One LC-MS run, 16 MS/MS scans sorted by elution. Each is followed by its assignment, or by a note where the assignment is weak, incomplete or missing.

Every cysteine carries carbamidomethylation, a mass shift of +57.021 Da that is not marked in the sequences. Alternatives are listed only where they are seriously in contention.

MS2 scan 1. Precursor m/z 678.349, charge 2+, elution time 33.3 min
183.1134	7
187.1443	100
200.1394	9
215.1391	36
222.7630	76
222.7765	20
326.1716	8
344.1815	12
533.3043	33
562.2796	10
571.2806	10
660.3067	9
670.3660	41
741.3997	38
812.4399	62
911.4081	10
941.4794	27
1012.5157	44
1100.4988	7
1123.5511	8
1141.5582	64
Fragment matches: y5 = 533.30, y6 +H = 670.37, y7 +A = 741.40, y8 +A = 812.44, y9 +E = 941.48, y10 +A = 1012.52, y11 +E = 1141.56, y11++ = 571.28, b2 +TL = 215.14, b3 +E = 344.18, y11-H2O = 1123.55, y11-H2O++ = 562.28, b3-H2O = 326.17, a2 = 187.14
Candidate: TLEAEAAHGTVTR 50%; TIEAEAAHGTVTR 50%
Mass alone cannot separate the I and L versions.

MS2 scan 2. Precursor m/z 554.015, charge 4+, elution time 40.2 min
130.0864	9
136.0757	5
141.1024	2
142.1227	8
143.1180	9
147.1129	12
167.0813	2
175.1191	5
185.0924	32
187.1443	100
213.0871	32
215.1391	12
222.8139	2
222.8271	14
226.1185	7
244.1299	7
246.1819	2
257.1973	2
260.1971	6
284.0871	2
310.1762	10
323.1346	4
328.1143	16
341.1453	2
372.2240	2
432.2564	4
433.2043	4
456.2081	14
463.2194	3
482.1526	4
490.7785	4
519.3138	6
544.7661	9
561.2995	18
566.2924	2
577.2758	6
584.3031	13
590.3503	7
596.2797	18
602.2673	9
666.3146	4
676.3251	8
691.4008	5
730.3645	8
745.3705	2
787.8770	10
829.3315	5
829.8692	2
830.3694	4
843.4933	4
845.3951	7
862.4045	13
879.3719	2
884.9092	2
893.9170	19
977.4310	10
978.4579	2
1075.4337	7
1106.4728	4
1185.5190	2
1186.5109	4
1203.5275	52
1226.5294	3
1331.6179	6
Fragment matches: y1 +K = 147.11, y3 +RE = 432.26, y4 +E = 561.30, y5 +D = 676.33, y6 +W = 862.40, y7 +D = 977.43, y8 +E = 1106.47, y9 +P = 1203.53, y9++ = 602.27, y10 +K = 1331.62, y10++ = 666.31, y11++ +K = 730.36, y12++ +D = 787.88, y13++ +D = 845.40, y14++ +P = 893.92, y14+++ = 596.28, b2 +TI = 215.14, y1-NH3 = 130.09, y9-H2O = 1185.52, y9-NH3 = 1186.51, y14-H2O++ = 884.91, b8-NH3++ = 433.20, a2 = 187.14, PD-CO internal = 185.09, PD internal = 213.09, DK internal = 244.13, KK internal = 257.20, DPD internal = 328.11, DKK internal = 372.22, PDDK internal = 456.21, PDDKK internal = 584.30
Candidate: TIPDPDDKKPEDWDEREK 99%

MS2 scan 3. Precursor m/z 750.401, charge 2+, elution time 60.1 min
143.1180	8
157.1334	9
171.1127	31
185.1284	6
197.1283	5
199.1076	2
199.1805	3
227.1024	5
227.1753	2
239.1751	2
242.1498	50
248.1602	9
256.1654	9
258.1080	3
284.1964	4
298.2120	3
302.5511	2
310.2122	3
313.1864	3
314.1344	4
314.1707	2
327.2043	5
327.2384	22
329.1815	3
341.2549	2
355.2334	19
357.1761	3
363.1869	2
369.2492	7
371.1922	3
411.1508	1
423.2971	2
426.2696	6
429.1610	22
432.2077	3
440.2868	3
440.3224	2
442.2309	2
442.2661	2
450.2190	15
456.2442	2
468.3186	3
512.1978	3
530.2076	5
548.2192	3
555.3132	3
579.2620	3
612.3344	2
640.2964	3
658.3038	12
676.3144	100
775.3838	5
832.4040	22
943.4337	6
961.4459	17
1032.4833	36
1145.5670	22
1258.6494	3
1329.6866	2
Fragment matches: y2 +TK = 248.16, y3 +D = 363.19, y4 +S = 450.22, y5 +E = 579.26, y6 +P = 676.31, y7 +V = 775.38, y8 +G = 832.40, y9 +E = 961.45, y10 +A = 1032.48, y11 +I = 1145.57, y12 +I = 1258.65, y13 +A = 1329.69, b2 +VA = 171.11, b3 +A = 242.15, b4 +I = 355.23, b5 +I = 468.32, y4-H2O = 432.21, y6-H2O = 658.30, y9-H2O = 943.43, a2 = 143.12, a4 = 327.24, a5 = 440.32, AI-CO internal = 157.13, AI internal = 185.13, VP internal = 197.13, PE-CO internal = 199.11, II-CO internal = 199.18, PE internal = 227.10, II internal = 227.18, AAI internal = 256.17, AEG internal = 258.11, AII internal = 298.21, PES internal = 314.13, IAE internal = 314.17, AEGV internal = 357.18, AAII internal = 369.25, IAEG internal = 371.19, PESD internal = 429.16, PESDT internal = 530.21
Candidate: VAAIIAEGVPESDTK 99%

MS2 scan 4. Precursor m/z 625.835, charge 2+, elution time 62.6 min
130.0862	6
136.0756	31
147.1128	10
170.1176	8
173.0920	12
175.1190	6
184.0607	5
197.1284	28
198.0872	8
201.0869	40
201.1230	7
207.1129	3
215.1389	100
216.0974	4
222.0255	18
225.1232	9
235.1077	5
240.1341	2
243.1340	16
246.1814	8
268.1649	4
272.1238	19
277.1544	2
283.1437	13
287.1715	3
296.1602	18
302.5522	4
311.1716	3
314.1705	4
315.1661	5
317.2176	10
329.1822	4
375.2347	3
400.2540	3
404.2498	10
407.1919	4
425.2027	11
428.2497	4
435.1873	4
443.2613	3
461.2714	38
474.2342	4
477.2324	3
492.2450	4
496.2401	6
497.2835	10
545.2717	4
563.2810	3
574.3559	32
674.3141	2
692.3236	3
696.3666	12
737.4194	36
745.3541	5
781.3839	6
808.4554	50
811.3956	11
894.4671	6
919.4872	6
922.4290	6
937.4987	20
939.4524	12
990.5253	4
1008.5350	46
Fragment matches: y1 +K = 147.11, y2 +V = 246.18, y3 +A = 317.22, y4 +S = 404.25, y5 +G = 461.27, y6 +L = 574.36, y7 +Y = 737.42, y8 +A = 808.46, y9 +E = 937.50, y10 +A = 1008.54, b2 +EI = 243.13, b3 +A = 314.17, y1-NH3 = 130.09, y5-H2O = 443.26, y9-H2O = 919.49, y10-H2O = 990.53, b2-H2O = 225.12, b3-H2O = 296.16, b4-H2O = 425.20, b5-H2O = 496.24, a2 = 215.14, AE-CO internal = 173.09, GSA-H2O internal = 198.09, AE internal = 201.09, AY-CO internal = 207.11, GSA internal = 216.10, AY internal = 235.11, AEA internal = 272.12, YL internal = 277.15, GSAV internal = 315.17, LGSA internal = 329.18, AEAY internal = 435.19, EAYL internal = 477.23, imm(Y) = 136.08
Candidate: EIAEAYLGSAVK 99%

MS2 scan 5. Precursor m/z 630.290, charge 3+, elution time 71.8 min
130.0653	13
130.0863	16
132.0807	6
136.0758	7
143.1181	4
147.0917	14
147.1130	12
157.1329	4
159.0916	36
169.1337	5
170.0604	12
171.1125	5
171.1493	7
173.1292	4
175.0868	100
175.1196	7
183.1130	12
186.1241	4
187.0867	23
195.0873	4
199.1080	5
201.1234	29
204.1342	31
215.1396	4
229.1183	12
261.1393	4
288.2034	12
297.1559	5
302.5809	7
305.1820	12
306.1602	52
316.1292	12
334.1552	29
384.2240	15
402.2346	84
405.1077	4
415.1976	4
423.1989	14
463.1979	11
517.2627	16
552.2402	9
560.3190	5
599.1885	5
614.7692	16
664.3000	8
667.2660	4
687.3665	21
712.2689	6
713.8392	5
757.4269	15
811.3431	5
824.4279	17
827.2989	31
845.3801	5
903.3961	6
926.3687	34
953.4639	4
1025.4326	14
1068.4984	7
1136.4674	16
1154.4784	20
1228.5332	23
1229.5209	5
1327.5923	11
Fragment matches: y1 +K = 147.11, y2 +G = 204.13, y3 +T = 305.18, y4 +P = 402.23, y5 +D = 517.26, y7 +GI = 687.37, y8 +H = 824.43, y9 +E = 953.46, y10 +D = 1068.50, y11 +C = 1228.53, y11++ = 614.77, y12 +V = 1327.59, y12++ = 664.30, y13++ +V = 713.84, b2 +FW = 334.16, b3 +E = 463.20, y1-NH3 = 130.09, y2-H2O = 186.12, y4-H2O = 384.22, a2 = 306.16, GI-CO internal = 143.12, GI internal = 171.11, HG internal = 195.09, PT internal = 199.11, EV-CO internal = 201.12, EV internal = 229.12, WE internal = 316.13, CDE internal = 405.11, WEV internal = 415.20, HGID internal = 423.20, imm(W) = 159.09
Candidate: FWEVVCDEHGIDPTGK 99%

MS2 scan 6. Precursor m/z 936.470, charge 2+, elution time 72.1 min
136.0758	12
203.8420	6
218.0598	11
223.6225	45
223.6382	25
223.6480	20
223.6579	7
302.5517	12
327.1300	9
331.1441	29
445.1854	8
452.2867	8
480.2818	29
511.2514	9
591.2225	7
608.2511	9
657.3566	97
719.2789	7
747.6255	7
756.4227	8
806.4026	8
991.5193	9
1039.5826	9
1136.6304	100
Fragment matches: y7 = 657.36, y8 +V = 756.42, y11 +PSV = 1039.58, y12 +P = 1136.63, b2 +CG = 218.06, b3 +I = 331.14, b4 +N = 445.19, b5 +Y = 608.25, b5-NH3 = 591.22, b6-NH3 = 719.28, PGGD internal = 327.13, PPSVV internal = 480.28, PGGDLA internal = 511.25, imm(Y) = 136.08
Candidate: CGINYQPPSVVPGGDLAK 90%

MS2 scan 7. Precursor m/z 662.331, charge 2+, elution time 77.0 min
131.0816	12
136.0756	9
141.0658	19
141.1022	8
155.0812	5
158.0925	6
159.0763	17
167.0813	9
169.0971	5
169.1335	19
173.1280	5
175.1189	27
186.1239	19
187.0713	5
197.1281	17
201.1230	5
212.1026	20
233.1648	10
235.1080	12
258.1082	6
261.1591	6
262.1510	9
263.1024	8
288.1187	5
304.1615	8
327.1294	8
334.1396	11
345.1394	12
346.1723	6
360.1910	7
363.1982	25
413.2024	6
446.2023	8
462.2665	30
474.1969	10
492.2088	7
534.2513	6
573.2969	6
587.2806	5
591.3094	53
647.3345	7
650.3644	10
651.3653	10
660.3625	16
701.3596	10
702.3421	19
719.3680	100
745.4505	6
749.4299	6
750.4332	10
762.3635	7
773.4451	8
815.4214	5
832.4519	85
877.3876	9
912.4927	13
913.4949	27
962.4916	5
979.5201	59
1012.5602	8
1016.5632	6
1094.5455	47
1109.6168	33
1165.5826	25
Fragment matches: y1 +R = 175.12, y2 +S = 262.15, y3 +T = 363.20, y4 +V = 462.27, y5 +E = 591.31, y6 +Q = 719.37, y6++ = 360.19, y7 +L = 832.45, y8 +F = 979.52, y9 +D = 1094.55, y10 +A = 1165.58, b2 +GT = 159.08, b4 +AD = 345.14, b5 +F = 492.21, y1-NH3 = 158.09, y3-NH3 = 346.17, y5-H2O = 573.30, y6-H2O = 701.36, y6-NH3 = 702.34, y7-NH3 = 815.42, y8-NH3 = 962.49, b2-H2O = 141.07, b3-H2O = 212.10, b4-H2O = 327.13, b5-H2O = 474.20, b6-H2O = 587.28, a2 = 131.08, VT-CO internal = 173.13, AD internal = 187.07, VT internal = 201.12, FL-CO internal = 233.16, DF-CO internal = 235.11, QE internal = 258.11, FL internal = 261.16, DF internal = 263.10, TAD internal = 288.12, ADF internal = 334.14
Candidate: GTADFLQEVTSR 99%
Likely also present: RIWFGIATAHDFESHDDITEER [z=4] - y2 = 304.16, y4 = 534.25, y5 = 647.33, b5 = 660.36, y6 = 762.36, b6 = 773.45, y7 = 877.39, b9 = 1016.56

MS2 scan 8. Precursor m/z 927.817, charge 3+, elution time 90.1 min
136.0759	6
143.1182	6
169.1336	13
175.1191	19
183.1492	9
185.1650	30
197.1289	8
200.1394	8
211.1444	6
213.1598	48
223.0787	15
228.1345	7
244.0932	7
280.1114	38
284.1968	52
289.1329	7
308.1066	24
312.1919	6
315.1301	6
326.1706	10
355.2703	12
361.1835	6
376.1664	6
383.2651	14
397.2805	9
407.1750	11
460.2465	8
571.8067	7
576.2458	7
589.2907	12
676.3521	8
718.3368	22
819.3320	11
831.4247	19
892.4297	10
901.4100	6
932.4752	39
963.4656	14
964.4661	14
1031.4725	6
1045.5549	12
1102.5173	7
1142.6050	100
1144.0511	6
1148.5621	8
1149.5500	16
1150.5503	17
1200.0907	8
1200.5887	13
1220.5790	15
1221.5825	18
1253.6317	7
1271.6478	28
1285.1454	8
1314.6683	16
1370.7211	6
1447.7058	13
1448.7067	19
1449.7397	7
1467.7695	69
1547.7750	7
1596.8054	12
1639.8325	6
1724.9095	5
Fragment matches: y1 +R = 175.12, y3 +AD = 361.18, y4 +V = 460.25, y5 +E = 589.29, y6 +E = 718.34, y7 +L = 831.42, y8 +T = 932.48, y9 +L = 1045.55, y10 +P = 1142.61, y10++ = 571.81, y11 +E = 1271.65, y12 +V = 1370.72, y13 +P = 1467.77, y14 +E = 1596.81, y15 +K = 1724.91, y21++ = 1200.09, y23++ +AV = 1285.15, b2 +VL = 213.16, b3 +A = 284.20, b4 +V = 383.27, b12 = 1314.67, b15 +PVE = 1639.83, y11-H2O = 1253.63, a2 = 185.17, a4 = 355.27, PV-CO internal = 169.13, PL-CO internal = 183.15, PV internal = 197.13, LN-CO internal = 200.14, PL internal = 211.14, LN internal = 228.13, NE internal = 244.09, CK internal = 289.13, PLT internal = 312.19, NEA internal = 315.13, EPV internal = 326.17, SCK internal = 376.17, LAVL internal = 397.28, y21++ isotope = 1200.59
Candidate: VLAVLNEASCKEPVEPLTLEEVADR 99%

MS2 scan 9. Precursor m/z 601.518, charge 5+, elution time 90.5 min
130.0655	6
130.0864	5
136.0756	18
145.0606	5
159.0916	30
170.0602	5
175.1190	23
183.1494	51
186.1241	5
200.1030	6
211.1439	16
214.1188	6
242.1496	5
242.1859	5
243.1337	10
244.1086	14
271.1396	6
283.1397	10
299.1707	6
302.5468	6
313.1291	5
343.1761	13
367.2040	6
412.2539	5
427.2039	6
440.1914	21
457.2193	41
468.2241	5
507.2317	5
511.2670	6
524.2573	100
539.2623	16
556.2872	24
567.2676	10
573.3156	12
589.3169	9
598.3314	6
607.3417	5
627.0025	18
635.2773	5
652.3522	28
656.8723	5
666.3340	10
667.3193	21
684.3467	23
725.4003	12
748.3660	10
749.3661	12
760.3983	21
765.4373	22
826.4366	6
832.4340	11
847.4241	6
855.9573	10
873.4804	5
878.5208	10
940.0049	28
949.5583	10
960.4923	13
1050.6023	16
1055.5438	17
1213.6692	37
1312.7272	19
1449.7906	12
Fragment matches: y1 +R = 175.12, y3 +HD = 427.20, y4 +P = 524.26, y5 +K = 652.35, y6 +L = 765.44, y7 +L = 878.52, y8 +A = 949.56, y9 +T = 1050.60, y10 +Y = 1213.67, y10++ = 607.34, y11 +V = 1312.73, y11++ = 656.87, y12 +H = 1449.79, y12++ = 725.40, y14++ +NF = 855.96, y16++ +PA = 940.00, y16+++ = 627.00, y19++ +SGS = 1055.54, b2 +WG = 244.11, b3 +V = 343.18, b4 +N = 457.22, b5 +V = 556.29, b6 +Q = 684.35, y4-NH3 = 507.23, y10-H2O++ = 598.33, b4-NH3 = 440.19, b5-NH3 = 539.26, b6-H2O = 666.33, b6-NH3 = 667.32, SG internal = 145.06, PL-CO internal = 183.15, VN-CO internal = 186.12, PL internal = 211.14, VN internal = 214.12, LK internal = 242.19, GVN internal = 271.14, PAN internal = 283.14, PANFH internal = 567.27, imm(Y) = 136.08, imm(W) = 159.09
Candidate: WGVNVQPLSGSPANFHVYTALLKPHDR 99%

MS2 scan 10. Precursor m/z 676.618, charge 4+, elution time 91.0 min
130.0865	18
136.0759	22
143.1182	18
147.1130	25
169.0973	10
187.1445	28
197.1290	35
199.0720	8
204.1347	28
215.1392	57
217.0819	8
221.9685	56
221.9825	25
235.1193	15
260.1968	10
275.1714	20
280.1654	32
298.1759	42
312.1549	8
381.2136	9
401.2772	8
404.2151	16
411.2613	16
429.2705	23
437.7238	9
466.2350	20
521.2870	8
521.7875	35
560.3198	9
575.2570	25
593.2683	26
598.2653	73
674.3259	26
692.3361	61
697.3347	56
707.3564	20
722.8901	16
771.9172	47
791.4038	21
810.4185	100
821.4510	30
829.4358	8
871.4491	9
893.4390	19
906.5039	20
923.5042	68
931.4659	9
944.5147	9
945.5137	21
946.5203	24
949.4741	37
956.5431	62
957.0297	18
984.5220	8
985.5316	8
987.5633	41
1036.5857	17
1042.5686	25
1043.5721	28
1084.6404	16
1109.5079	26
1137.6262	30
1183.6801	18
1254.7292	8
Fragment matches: y1 +K = 147.11, y2 +G = 204.13, y3 +A = 275.17, y4 +E = 404.22, y10 = 956.54, y11 +K = 1084.64, y13 +GL = 1254.73, y16++ +GCA = 771.92, y17++ +V = 821.45, y19++ +GI = 906.50, y20++ +T = 957.03, b2 +HP = 235.12, b6 = 593.27, b7 +V = 692.34, b8 +V = 791.40, b10 +TG = 949.47, b17++ = 810.42, y1-NH3 = 130.09, b6-H2O = 575.26, b7-H2O = 674.33, b9-H2O++ = 437.72, b10-H2O = 931.47, b10-H2O++ = 466.24, PTV-H2O internal = 280.17, PTV internal = 298.18
Candidate: HPDAATVVTGIVGCAGLKPTVAAIEAGK 99%

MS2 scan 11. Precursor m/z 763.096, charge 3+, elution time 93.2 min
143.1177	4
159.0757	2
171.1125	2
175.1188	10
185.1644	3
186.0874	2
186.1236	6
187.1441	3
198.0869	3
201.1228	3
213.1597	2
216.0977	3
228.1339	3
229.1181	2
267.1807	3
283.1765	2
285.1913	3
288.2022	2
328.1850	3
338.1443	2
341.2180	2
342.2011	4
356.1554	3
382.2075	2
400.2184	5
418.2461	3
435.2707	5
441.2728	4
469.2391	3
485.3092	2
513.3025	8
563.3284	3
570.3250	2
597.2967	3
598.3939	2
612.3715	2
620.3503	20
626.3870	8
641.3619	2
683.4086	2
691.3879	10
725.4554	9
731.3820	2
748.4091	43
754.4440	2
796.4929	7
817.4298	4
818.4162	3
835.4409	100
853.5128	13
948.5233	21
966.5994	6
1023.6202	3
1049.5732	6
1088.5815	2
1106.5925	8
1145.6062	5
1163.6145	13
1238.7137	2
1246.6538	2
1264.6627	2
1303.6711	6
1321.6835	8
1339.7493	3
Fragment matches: y1 +R = 175.12, y2 +L = 288.20, y3 +F = 435.27, y4 +Q = 563.33, y5 +G = 620.35, y6 +A = 691.39, y7 +G = 748.41, y8 +S = 835.44, y9 +I = 948.52, y10 +T = 1049.57, y11 +G = 1106.59, y12 +G = 1163.61, y13 +T = 1264.66, y14 +G = 1321.68, b2 +GK = 186.12, b3 +V = 285.19, b4 +D = 400.22, b5 +I = 513.30, b6 +L = 626.39, b7 +V = 725.46, b8 +A = 796.49, b9 +G = 853.51, b10 +I = 966.60, b11 +G = 1023.62, b14 +TGG = 1238.71, b15 +T = 1339.75, y3-NH3 = 418.25, y7-NH3 = 731.38, y8-H2O = 817.43, y8-NH3 = 818.42, y11-H2O = 1088.58, y12-H2O = 1145.61, y13-H2O = 1246.65, y14-H2O = 1303.67, b3-H2O = 267.18, b4-H2O = 382.21, a5 = 485.31, a6 = 598.39, VA-CO internal = 143.12, GT internal = 159.08, VA internal = 171.11, LV-CO internal = 185.16, GQ internal = 186.09, GTG-H2O internal = 198.09, IS internal = 201.12, LV internal = 213.16, GTG internal = 216.10, VAG internal = 228.13, DI internal = 229.12, VDI internal = 328.19, LVAG internal = 341.22, DIL internal = 342.20, VDIL internal = 441.27
Candidate: GKVDILVAGIGTGGTISGAGQFLR 99%

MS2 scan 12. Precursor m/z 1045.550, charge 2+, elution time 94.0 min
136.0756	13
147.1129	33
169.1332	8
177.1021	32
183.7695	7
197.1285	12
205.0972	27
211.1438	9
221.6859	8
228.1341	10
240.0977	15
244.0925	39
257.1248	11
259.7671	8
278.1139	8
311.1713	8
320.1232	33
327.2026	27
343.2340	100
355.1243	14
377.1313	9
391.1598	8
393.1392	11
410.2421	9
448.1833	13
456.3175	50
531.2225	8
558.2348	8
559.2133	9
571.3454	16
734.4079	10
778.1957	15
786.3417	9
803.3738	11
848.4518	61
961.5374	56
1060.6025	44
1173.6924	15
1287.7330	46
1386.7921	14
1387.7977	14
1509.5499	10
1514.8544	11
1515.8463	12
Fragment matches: y1 +K = 147.11, y3 +PV = 343.23, y4 +L = 456.32, y5 +D = 571.35, y6 +Y = 734.41, y7 +N = 848.45, y8 +I = 961.54, y9 +V = 1060.60, y10 +L = 1173.69, y11 +N = 1287.73, y12 +V = 1386.79, y13 +Q = 1514.85, b2 +GF = 205.10, b3 +D = 320.12, b4 +Q = 448.18, b7 +QQV = 803.37, b5-H2O = 558.23, b5-NH3 = 559.21, b7-NH3 = 786.34, a2 = 177.10, PV-CO internal = 169.13, PV internal = 197.13, LP internal = 211.14, QV internal = 228.13, DQ internal = 244.09, QQ internal = 257.12, NY internal = 278.11, VNL internal = 327.20, FDQ internal = 391.16, NYD internal = 393.14, imm(Y) = 136.08, y12 isotope = 1387.80, y13 isotope = 1515.85
Candidate: GFDQQQVNLVINYDLPVK 99%

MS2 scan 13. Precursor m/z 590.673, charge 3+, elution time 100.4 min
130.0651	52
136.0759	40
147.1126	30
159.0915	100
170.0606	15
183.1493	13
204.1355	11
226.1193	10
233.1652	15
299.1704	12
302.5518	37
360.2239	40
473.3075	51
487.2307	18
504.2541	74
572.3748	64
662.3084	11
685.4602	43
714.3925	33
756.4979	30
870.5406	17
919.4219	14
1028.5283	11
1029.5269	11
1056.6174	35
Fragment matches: y1 +K = 147.11, y4 +GGV = 360.22, y5 +L = 473.31, y6 +V = 572.37, y7 +L = 685.46, y8 +A = 756.50, y9 +N = 870.54, y10 +W = 1056.62, b4 = 504.25, b6 +PL = 714.39, b2-NH3 = 226.12, b4-NH3 = 487.23, NAL internal = 299.17, imm(W) = 159.09
Candidate: NKFNPLWNALVLGGVK 99%

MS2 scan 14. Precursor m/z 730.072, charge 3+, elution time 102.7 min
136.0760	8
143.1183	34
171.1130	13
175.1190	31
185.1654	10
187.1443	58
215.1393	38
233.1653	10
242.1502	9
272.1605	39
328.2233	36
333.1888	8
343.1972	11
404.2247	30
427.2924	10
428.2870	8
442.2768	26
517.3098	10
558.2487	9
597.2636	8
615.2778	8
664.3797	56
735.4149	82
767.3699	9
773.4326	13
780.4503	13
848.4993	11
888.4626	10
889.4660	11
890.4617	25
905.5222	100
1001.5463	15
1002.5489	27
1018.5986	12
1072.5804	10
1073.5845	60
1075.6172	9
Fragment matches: y1 +R = 175.12, y3 +AS = 333.19, y4 +A = 404.22, y5 +I = 517.31, y6 +F = 664.38, y7 +A = 735.41, y8 +L = 848.50, y9 +G = 905.52, y10 +I = 1018.60, y11 +G = 1075.62, b2 +TI = 215.14, b3 +L = 328.22, b4 +V = 427.29, a2 = 187.14, GI-CO internal = 143.12, GI internal = 171.11, GLA internal = 242.15, TGI internal = 272.16, IAAS internal = 343.20, PTSGNT internal = 558.25
Candidate: TILVEPTSGNTGIGLAFIAASR 99%

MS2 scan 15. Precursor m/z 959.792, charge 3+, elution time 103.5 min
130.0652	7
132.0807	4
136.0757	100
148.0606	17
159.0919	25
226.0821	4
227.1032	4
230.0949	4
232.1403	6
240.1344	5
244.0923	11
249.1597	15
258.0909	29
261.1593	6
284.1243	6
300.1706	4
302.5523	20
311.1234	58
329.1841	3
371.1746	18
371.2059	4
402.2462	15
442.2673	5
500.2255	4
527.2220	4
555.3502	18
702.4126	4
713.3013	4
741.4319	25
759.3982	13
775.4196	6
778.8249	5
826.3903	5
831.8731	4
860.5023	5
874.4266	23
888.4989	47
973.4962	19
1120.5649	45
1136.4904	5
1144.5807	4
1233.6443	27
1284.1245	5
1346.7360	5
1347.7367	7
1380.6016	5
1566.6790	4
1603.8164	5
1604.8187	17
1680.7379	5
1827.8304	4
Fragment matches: y1 +E = 148.06, y2 +Y = 311.12, y9 = 1136.49, b4 = 442.27, b5 +L = 555.35, b6 +W = 741.43, b7 +F = 888.50, b22++ = 1284.12, b2-H2O = 240.13, a7 = 860.50, PE internal = 227.10, PEG internal = 284.12, LW internal = 300.17, ALW internal = 371.21, ANWQ internal = 500.23, imm(Y) = 136.08, imm(W) = 159.09
Candidate: KEIALWFPEGAANWQSSQHSWIYE 90%

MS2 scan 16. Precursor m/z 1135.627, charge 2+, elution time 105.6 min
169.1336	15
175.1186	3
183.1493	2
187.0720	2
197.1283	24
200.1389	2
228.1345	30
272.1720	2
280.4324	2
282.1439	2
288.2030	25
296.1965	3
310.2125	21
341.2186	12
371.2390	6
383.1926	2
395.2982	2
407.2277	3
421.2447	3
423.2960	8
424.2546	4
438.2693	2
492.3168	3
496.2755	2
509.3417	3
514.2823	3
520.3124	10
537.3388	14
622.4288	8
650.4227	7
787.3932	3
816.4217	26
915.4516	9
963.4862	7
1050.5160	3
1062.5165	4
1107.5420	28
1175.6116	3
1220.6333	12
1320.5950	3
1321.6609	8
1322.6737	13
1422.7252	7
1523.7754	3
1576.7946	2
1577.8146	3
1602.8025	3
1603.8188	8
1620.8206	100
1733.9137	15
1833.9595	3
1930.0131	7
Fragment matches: y1 +R = 175.12, y2 +L = 288.20, y7 = 816.42, y8 +F = 963.49, y9 +S = 1050.52, y10 +G = 1107.54, y11 +I = 1220.63, y12 +T = 1321.66, y13 +T = 1422.73, y14 +T = 1523.78, y15 +P = 1620.82, y16 +L = 1733.91, y18 +PV = 1930.01, b2 +LN = 228.13, b3 +L = 341.22, b4 +P = 438.27, b5 +V = 537.34, b6 +L = 650.42, y15-H2O = 1602.80, b4-NH3 = 421.24, b5-NH3 = 520.31, a2 = 200.14, a5 = 509.34, a6 = 622.43, PV-CO internal = 169.13, PV internal = 197.13, LPV internal = 310.21, LPVL internal = 423.30, NLPV internal = 424.25, y12 isotope = 1322.67
Candidate: LNLPVLPTTTIGSFPQTSDLR 99%

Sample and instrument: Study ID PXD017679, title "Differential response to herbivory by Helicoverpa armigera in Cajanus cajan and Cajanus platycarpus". Material from Cajanus cajan was analysed. Sample conditions: material: leaf. The proteins underwent trypsin digestion. The experiment used Q Exactive HF as its mass spectrometer.